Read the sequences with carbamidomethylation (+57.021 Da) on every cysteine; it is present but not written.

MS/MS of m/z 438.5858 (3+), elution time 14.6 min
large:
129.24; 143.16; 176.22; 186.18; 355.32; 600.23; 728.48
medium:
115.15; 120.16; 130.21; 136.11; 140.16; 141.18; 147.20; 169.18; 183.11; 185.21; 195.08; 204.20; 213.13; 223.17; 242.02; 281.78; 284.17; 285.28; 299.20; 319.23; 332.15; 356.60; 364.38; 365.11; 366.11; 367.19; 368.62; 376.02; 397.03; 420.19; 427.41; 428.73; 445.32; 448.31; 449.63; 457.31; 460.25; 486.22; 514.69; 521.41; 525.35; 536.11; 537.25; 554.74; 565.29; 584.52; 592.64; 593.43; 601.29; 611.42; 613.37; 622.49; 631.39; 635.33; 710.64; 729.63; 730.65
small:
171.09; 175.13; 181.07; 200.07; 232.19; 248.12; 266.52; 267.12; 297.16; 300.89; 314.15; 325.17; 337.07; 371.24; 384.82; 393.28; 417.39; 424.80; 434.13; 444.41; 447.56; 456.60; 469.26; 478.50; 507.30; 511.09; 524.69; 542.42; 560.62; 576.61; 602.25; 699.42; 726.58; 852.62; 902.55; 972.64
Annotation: 147.20 y(1) +K | 204.20 y(2) +G | 332.15 y(3) +K | 445.32 y(4) +L | 631.39 y(6) +AD | 728.48 y(7) +P | 428.73 y(8)^2+ +K | 457.31 y(9)^2+ +G | 129.24 y(1)-H2O | 186.18 y(2)-H2O | 213.13 b(2)-H2O | 729.63 y(7) isotope
Best candidate: ETGIGKPADLKGK
Confidence in the match: 99%
Chemical formula: C57H100N16O19; Mass error: +0.4 ppm; Intensity explained: 28%; Cleavages seen: 8 of 12; Order taken from the database: E1-I4, A8-D9

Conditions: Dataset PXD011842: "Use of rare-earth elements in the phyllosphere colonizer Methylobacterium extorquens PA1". Species: Methylorubrum extorquens PA1. The sample: strain: PA1; material: bacterial cells. Proteins were subjected to digestion with trypsin. For these measurements the instrument was Orbitrap Fusion and fragmentation was done by HCD. Fragment m/z values are accurate only to about 0.5.